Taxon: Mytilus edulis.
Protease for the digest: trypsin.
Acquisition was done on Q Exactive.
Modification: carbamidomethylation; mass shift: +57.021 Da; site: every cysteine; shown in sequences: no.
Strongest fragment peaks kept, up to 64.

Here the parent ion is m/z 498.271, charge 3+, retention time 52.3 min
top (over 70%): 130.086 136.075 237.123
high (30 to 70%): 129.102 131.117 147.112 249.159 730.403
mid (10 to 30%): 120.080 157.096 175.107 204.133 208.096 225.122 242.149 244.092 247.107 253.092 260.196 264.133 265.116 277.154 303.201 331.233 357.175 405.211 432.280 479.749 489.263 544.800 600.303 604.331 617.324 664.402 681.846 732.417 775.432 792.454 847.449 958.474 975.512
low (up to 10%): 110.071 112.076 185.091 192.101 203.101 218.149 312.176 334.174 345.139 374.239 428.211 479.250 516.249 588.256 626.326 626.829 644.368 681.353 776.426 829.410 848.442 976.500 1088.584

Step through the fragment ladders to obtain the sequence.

Precursor (3+) at m/z 498.271: neutral mass 1491.791 Da.

Start at 19.018 (water plus a proton) and follow the y series from the C-terminus:
y1 147.112: +128.094 = K
y2 260.196: +113.084 = L/I
y3 331.233: +71.037 = A
y4 432.280: +101.047 = T
y6 604.331: +172.051 = a gap that may be D + G (this step gives no order)
y7 732.417: +128.086 = K
y8 847.449: +115.032 = D
y9 975.512: +128.063 = Q
y10 1088.584: +113.072 = L/I
Remainder from the last y ion to MH+: 404.21 = residues left unassigned

b series, read from the N-terminus, beginning at a proton (1.007):
b2 242.149: +241.142 = a gap that may be L/I + Q (this step gives no order)
b3 405.211: +163.062 = Y

What the steps support is <241.142>YLQDK<172.051>TALK; they leave the rest open. Leu and Ile weigh the same, so both are written L.

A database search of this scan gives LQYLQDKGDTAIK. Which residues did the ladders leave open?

Gap 241.142 -> LQ (241.143)
Gap 172.051 -> GD (172.048)
Calculated mass 1491.793 Da; observed 1491.791 Da.

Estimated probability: 0.99
Interpreted peaks: 147.112 = y1 +K | 260.196 = y2 +I | 331.233 = y3 +A | 432.280 = y4 +T | 604.331 = y6 +GD | 732.417 = y7 +K | 847.449 = y8 +D | 975.512 = y9 +Q | 1088.584 = y10 +L | 544.800 = y10²⁺ | 626.326 = y11²⁺ +Y | 242.149 = b2 +LQ | 405.211 = b3 +Y | 129.102 = y1-H2O | 130.086 = y1-NH3 | 958.474 = y9-NH3 | 479.250 = y9-H2O²⁺ | 479.749 = y9-NH3²⁺ | 617.324 = y11-H2O²⁺ | 681.353 = y12-H2O²⁺ | 681.846 = y12-NH3²⁺ | 225.122 = b2-NH3 | 244.092 = internal QD | 249.159 = internal YL-CO | 277.154 = internal YL | 345.139 = internal GDTA | 357.175 = internal LQD | 136.075 = Y immonium | 626.829 = y11²⁺ 13C